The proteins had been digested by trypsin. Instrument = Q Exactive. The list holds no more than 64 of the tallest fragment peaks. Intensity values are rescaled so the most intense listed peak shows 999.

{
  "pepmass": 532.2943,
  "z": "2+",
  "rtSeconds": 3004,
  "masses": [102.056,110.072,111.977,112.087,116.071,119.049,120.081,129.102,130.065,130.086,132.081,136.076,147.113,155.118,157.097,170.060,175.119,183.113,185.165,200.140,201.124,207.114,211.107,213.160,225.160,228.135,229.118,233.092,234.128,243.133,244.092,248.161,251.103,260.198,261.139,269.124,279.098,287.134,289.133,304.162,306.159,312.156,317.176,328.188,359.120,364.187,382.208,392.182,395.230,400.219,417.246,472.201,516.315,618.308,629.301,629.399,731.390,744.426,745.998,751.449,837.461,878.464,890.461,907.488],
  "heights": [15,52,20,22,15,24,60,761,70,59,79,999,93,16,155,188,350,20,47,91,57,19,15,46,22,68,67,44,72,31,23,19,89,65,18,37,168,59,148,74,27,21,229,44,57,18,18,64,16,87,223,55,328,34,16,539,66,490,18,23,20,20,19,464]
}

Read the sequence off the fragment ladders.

Since the precursor at m/z 532.2943 has charge 2+, its neutral mass is 1062.574 Da.

y ladder (C-terminus first), start = water + proton (19.018):
y1 175.119: +156.101 = R
y2 304.162: +129.043 = E
y3 417.246: +113.084 = L/I
y4 516.315: +99.069 = V
y5 629.399: +113.084 = L/I
y6 744.426: +115.027 = D
y7 907.488: +163.062 = Y
MH+ minus the last y ion: 156.09 = a mass that would fit R, or G + V

Together the steps give [156.09 Da]YDLVLER, with each open stretch written as its mass. Mass does not tell L from I, so L stands for either.

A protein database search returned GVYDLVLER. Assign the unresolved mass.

156.09 = GV (calculated 156.090)
Calculated mass 1062.571 Da; observed 1062.574 Da.

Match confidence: 0.99
What each peak is: 175.119 (y1) | 304.162 (y2) | 417.246 (y3) | 516.315 (y4) | 629.399 (y5) | 744.426 (y6) | 907.488 (y7) | 157.097 (b2) | 287.134 (y2-17) | 400.219 (y3-17) | 890.461 (y7-17) | 129.102 (a2) | 185.165 (internal LV-28) | 201.124 (internal DL-28) | 213.160 (internal LV) | 229.118 (internal DL) | 243.133 (internal LE) | 251.103 (internal YD-28) | 279.098 (internal YD) | 328.188 (internal DLV) | 392.182 (internal YDL) | 102.056 (imm E) | 112.087 (imm R-17) | 136.076 (imm Y)